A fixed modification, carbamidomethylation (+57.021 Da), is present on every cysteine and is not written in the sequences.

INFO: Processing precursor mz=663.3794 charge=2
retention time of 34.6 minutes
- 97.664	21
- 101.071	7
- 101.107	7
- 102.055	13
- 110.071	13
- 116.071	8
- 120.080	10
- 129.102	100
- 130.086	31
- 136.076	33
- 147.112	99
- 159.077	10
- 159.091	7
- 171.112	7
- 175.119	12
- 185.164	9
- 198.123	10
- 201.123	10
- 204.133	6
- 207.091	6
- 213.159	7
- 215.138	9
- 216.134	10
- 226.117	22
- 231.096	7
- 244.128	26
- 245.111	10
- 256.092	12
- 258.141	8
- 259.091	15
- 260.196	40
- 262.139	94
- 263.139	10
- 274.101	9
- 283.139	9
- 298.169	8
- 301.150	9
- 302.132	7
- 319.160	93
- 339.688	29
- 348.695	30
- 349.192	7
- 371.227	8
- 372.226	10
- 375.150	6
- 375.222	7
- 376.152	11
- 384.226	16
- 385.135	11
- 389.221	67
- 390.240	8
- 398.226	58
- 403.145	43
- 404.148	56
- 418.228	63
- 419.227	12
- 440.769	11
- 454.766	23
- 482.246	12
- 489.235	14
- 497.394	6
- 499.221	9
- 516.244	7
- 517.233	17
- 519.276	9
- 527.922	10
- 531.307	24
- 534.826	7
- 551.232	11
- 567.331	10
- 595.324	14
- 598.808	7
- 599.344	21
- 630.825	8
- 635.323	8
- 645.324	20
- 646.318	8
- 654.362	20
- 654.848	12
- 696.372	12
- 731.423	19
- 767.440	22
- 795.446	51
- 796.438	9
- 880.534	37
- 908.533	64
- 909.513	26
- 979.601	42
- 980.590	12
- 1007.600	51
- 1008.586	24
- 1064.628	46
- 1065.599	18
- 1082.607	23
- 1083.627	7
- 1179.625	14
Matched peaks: [(147.112, "y1 +K"), (262.139, "y2 +D"), (319.160, "y3 +G"), (418.228, "y4 +V"), (531.307, "y5 +I"), (731.423, "y7 +TV"), (482.246, "b4"), (595.324, "b5 +I"), (696.372, "b6 +T"), (348.695, "b6(2+)"), (795.446, "b7 +V"), (398.226, "b7(2+)"), (908.533, "b8 +I"), (454.766, "b8(2+)"), (1007.600, "b9 +V"), (1064.628, "b10 +G"), (1179.625, "b11 +D"), (129.102, "y1-H2O"), (130.086, "y1-NH3"), (244.128, "y2-H2O"), (245.111, "y2-NH3"), (301.150, "y3-H2O"), (302.132, "y3-NH3"), (339.688, "b6-H2O(2+)"), (389.221, "b7-H2O(2+)"), (567.331, "a5"), (880.534, "a8"), (979.601, "a9"), (185.164, "VI-CO internal"), (201.123, "TV internal"), (213.159, "VI internal"), (215.138, "IT internal"), (101.107, "immonium K"), (110.071, "immonium H")]
Sequence: RTSHITVIVGDK
Certainty: 0.99
Chemical formula: C57H100N18O18; Calculated monoisotopic mass: 1324.7463 Da; Bond coverage: 8 of 11; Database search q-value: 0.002; Neutral mass: 1324.744 Da

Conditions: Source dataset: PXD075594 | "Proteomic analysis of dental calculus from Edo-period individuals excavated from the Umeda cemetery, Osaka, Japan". Experimental condition: organism: Homo sapiens; material: dental calculus (archaeological). Peptides were generated by digestion with trypsin. Instrument used: Q Exactive Plus. Fragmentation used: HCD.